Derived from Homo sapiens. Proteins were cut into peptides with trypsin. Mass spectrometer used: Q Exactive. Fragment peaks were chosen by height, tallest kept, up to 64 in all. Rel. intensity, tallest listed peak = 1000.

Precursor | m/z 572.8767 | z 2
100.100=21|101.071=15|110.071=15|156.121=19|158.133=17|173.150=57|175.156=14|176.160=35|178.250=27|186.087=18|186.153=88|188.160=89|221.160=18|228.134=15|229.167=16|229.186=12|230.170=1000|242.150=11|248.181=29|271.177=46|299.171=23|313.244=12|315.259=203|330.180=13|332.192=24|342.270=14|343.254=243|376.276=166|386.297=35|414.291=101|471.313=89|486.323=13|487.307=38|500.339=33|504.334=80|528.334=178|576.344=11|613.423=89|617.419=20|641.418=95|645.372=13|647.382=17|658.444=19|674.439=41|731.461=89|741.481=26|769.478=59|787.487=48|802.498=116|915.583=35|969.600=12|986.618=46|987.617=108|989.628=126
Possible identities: {"(tmt)-LAGGLQK(tmt)": "99%"}
Formula: C46[13C]8H95N11[15N]2O13
Calculated monoisotopic mass: 1143.7381 Da
Share of listed intensity explained: 74%
From protein: Catenin beta-1 (CTNNB1, P35222)
Species: Homo sapiens
Observed mass: 1143.739 Da
Order not fixed by the main ion series: none
Assigned peaks: 230.170 whole tag, 343.254 b1, 315.259 a1, 528.334 b4, 376.276 y1, 802.498 y6, 414.291 b2, 641.418 b5, 471.313 b3, 613.423 a5, 731.461 y5, 504.334 y2, 769.478 b6, 674.439 y4, 487.307 y2-NH3, 386.297 a2, 500.339 a4, 741.481 a6, 299.171 int(GLQ), 617.419 y3, 186.087 int(AGG), 101.071 Q immonium, 228.134 int(GGL), 486.323 y2-H2O, 242.150 int(LQ)